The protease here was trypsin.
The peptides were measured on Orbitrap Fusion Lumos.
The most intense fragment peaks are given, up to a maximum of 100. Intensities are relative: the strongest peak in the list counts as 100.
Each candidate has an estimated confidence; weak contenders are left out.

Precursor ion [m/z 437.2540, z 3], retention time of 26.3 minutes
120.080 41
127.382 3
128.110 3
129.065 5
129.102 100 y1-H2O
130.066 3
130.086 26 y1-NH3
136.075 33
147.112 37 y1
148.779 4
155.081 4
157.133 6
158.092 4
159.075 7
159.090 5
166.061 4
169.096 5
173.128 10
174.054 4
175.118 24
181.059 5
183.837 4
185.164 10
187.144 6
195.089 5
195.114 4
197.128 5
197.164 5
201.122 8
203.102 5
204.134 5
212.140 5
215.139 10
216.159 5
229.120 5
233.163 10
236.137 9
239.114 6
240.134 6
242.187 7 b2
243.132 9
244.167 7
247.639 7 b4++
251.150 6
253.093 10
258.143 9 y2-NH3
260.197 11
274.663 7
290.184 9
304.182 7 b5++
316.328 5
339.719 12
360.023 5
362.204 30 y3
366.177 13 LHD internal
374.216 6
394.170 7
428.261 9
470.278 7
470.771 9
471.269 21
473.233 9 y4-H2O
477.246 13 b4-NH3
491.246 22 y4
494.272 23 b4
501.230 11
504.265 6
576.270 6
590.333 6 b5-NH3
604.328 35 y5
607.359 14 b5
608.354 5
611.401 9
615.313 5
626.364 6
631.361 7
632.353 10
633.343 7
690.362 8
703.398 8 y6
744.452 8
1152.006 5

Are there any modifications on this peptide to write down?
Modifications to report: none.

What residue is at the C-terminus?
Lysine, symbol K.

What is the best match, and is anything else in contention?
KLHDLVLESQK, 0.99

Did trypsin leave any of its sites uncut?
1 left uncut: after K1.

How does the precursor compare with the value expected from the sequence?
Theory gives m/z 437.2540; the error is then 0.0 ppm.

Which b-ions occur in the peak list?
b2, b4 and b5.

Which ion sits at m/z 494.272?
The ion b4 gives the peak at m/z 494.272; it corresponds to the first 4 residues (KLHD), charge 1+.